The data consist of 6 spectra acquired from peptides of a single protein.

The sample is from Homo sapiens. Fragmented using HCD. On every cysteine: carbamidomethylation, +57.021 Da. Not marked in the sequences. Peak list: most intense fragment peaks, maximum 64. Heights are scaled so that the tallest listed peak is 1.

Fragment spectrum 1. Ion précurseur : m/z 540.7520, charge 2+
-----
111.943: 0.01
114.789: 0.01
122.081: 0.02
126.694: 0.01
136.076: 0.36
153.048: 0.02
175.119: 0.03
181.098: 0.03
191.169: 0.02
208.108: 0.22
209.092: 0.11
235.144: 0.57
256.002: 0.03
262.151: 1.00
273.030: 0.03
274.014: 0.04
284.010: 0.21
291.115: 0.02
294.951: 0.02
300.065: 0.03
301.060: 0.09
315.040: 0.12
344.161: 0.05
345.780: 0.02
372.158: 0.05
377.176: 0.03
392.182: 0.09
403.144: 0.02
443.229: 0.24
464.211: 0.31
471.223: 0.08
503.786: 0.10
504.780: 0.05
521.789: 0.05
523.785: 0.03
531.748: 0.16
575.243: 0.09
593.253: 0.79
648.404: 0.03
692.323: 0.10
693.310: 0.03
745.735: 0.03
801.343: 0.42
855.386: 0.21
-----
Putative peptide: QPYVESDSR
Match probability: 0.99
Also possible: none found
Fragment ions: 136.076 [imm(Y)] | 175.119 [y(1)] | 208.108 [b(2)-18] | 209.092 [b(2)-17] | 262.151 [y(2)] | 372.158 [b(3)-17] | 377.176 [y(3)] | 392.182 [internal YVE] | 464.211 [y(4)] | 471.223 [b(4)-17] | 531.748 [precursor-18^2+] | 575.243 [y(5)-18] | 593.253 [y(5)] | 692.323 [y(6)] | 801.343 [b(7)-18] | 855.386 [y(7)]

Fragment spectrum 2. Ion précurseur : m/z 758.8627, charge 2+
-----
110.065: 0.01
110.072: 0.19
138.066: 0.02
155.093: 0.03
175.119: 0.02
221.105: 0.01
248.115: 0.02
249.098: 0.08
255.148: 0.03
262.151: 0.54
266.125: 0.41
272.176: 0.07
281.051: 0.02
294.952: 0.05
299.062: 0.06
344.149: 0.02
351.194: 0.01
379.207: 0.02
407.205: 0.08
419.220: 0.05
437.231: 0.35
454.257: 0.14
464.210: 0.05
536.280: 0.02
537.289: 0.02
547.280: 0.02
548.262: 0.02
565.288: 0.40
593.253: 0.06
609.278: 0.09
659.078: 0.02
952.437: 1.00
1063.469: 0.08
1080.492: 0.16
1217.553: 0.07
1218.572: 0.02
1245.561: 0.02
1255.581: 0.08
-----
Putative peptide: WLHQPYVESDSR
Match probability: 0.99
Also possible: none found
Fragment ions: 110.072 [imm(H)] | 175.119 [y(1)] | 262.151 [y(2)] | 266.125 [internal HQ] | 272.176 [a(2)] | 379.207 [internal LHQ] | 419.220 [b(3)-18] | 437.231 [b(3)] | 464.210 [y(4)] | 547.280 [b(4)-18] | 548.262 [b(4)-17] | 565.288 [b(4)] | 593.253 [y(5)] | 609.278 [y(10)^2+] | 952.437 [y(8)] | 1063.469 [y(9)-17] | 1080.492 [y(9)] | 1217.553 [y(10)] | 1255.581 [b(10)]

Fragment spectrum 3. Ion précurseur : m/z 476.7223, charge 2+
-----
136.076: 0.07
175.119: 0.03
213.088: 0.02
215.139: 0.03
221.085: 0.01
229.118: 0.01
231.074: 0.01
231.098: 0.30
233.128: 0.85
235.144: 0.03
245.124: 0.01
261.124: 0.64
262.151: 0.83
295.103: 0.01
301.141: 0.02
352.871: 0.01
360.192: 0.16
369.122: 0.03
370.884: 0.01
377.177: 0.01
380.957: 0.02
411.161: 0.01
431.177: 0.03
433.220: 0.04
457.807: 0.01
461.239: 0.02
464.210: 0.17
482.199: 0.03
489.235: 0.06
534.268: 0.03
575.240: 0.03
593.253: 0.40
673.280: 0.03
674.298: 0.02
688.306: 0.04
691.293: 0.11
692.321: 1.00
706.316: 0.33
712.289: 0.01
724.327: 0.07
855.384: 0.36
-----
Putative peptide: PYVESDSR
Match probability: 0.99
Also possible: none found
Fragment ions: 136.076 [imm(Y)] | 175.119 [y(1)] | 229.118 [internal VE] | 233.128 [a(2)] | 245.124 [y(2)-17] | 261.124 [b(2)] | 262.151 [y(2)] | 360.192 [b(3)] | 377.177 [y(3)] | 431.177 [internal VESD] | 461.239 [a(4)] | 464.210 [y(4)] | 489.235 [b(4)] | 575.240 [y(5)-18] | 593.253 [y(5)] | 673.280 [b(6)-18] | 691.293 [b(6)] | 692.321 [y(6)] | 855.384 [y(7)]

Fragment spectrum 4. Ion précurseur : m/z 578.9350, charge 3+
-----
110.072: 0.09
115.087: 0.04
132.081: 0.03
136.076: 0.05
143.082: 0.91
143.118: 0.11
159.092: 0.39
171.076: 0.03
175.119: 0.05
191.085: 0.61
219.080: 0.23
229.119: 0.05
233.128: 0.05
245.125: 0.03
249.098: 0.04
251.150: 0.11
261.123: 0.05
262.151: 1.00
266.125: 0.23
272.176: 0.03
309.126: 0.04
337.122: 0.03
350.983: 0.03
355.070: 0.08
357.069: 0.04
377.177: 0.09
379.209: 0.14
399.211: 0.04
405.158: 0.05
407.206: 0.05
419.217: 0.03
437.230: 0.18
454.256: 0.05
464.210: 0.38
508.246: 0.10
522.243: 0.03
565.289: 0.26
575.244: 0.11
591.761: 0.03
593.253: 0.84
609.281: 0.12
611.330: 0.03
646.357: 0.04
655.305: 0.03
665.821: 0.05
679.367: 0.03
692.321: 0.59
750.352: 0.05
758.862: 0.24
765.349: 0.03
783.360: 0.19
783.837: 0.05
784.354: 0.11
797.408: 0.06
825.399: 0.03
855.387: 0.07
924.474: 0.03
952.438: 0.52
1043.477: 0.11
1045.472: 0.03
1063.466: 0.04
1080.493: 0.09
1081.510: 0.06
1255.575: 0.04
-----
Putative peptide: SMWLHQPYVESDSR
Match probability: 0.99
Also possible: none found
Fragment ions: 110.072 [imm(H)] | 136.076 [imm(Y)] | 159.092 [imm(W)] | 175.119 [y(1)] | 191.085 [a(2)] | 219.080 [b(2)] | 229.119 [internal VE] | 233.128 [internal PY-28] | 245.125 [y(2)-17] | 251.150 [internal LH] | 261.123 [internal PY] | 262.151 [y(2)] | 266.125 [internal HQ] | 377.177 [y(3)] | 379.209 [internal LHQ] | 405.158 [b(3)] | 437.230 [internal WLH] | 464.210 [y(4)] | 522.243 [b(8)^2+] | 565.289 [internal WLHQ] | 575.244 [y(5)-18] | 593.253 [y(5)] | 609.281 [y(10)^2+] | 655.305 [b(5)] | 665.821 [y(11)^2+] | 692.321 [y(6)] | 750.352 [y(12)-17^2+] | 758.862 [y(12)^2+] | 765.349 [b(6)-18] | 783.360 [b(6)] | 855.387 [y(7)] | 952.438 [y(8)] | 1043.477 [b(8)] | 1063.466 [y(9)-17] | 1080.493 [y(9)]

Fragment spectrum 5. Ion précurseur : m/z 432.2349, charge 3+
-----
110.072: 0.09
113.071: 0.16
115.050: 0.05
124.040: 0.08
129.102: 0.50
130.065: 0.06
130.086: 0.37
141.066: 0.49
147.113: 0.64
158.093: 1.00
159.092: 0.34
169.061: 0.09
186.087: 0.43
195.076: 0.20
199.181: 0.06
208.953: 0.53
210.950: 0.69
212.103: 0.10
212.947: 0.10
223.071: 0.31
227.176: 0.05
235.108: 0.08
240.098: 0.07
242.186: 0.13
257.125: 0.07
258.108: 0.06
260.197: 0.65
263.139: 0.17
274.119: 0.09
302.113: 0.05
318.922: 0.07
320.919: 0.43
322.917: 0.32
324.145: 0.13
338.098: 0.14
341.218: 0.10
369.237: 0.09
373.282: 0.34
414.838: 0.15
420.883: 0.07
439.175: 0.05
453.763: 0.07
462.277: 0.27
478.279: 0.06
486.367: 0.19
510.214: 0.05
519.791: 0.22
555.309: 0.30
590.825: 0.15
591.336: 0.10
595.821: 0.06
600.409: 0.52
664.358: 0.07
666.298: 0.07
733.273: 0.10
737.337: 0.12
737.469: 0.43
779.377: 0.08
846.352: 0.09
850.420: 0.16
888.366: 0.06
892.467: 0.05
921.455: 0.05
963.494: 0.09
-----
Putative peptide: NAADWHNLILK
Match probability: 0.99
Also possible: none found
Fragment ions: 110.072 [imm(H)] | 129.102 [y(1)-18] | 130.086 [y(1)-17] | 147.113 [y(1)] | 158.093 [a(2)] | 159.092 [imm(W)] | 169.061 [b(2)-17] | 186.087 [b(2)] | 199.181 [internal LI-28] | 227.176 [internal LI] | 240.098 [b(3)-17] | 242.186 [y(2)-18] | 257.125 [b(3)] | 258.108 [internal AAD] | 260.197 [y(2)] | 274.119 [internal DW-28] | 302.113 [internal DW] | 324.145 [internal WH] | 341.218 [internal NLI] | 369.237 [y(6)^2+] | 373.282 [y(3)] | 439.175 [internal DWH] | 453.763 [y(7)-17^2+] | 462.277 [y(7)^2+] | 478.279 [internal HNLI] | 486.367 [y(4)] | 519.791 [y(8)^2+] | 555.309 [y(9)^2+] | 590.825 [y(10)^2+] | 600.409 [y(5)] | 737.469 [y(6)]

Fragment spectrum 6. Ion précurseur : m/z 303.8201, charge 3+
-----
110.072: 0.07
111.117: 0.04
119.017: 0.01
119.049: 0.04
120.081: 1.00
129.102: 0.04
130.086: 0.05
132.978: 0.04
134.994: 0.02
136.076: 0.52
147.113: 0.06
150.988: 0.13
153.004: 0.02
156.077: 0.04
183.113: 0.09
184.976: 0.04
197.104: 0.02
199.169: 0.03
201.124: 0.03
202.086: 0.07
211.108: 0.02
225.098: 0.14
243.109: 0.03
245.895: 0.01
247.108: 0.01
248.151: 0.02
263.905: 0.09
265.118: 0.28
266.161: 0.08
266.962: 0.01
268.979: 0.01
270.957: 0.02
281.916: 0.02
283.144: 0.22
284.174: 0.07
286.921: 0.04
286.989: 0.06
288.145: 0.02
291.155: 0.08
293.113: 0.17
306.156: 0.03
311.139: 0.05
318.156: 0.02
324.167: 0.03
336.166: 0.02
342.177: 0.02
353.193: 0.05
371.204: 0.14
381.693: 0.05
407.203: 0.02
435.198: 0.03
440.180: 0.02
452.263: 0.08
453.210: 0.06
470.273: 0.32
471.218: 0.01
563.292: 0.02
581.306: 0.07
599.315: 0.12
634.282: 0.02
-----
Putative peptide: FYEVSHK
Match probability: 0.99
Also possible: none found
Fragment ions: 110.072 [imm(H)] | 120.081 [imm(F)] | 129.102 [y(1)-18] | 130.086 [y(1)-17] | 136.076 [imm(Y)] | 147.113 [y(1)] | 197.104 [internal SH-28] | 225.098 [internal SH] | 265.118 [internal YE-28] | 266.161 [y(2)-18] | 283.144 [a(2)] | 284.174 [y(2)] | 291.155 [y(5)-18^2+] | 293.113 [internal YE] | 306.156 [internal VSH-18] | 311.139 [b(2)] | 324.167 [internal VSH] | 353.193 [y(3)-18] | 371.204 [y(3)] | 381.693 [y(6)^2+] | 440.180 [b(3)] | 452.263 [y(4)-18] | 453.210 [internal EVSH] | 470.273 [y(4)] | 581.306 [y(5)-18] | 599.315 [y(5)]

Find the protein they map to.
Cyclin-dependent kinase 2-interacting protein (CINP, Q9BW66).

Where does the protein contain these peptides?
NAADWHNLILK (26-36), FYEVSHK (145-151), SMWLHQPYVESDSR (184-197), WLHQPYVESDSR (186-197), QPYVESDSR (189-197), PYVESDSR (190-197).

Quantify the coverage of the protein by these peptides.
32 of 212 residues (15%).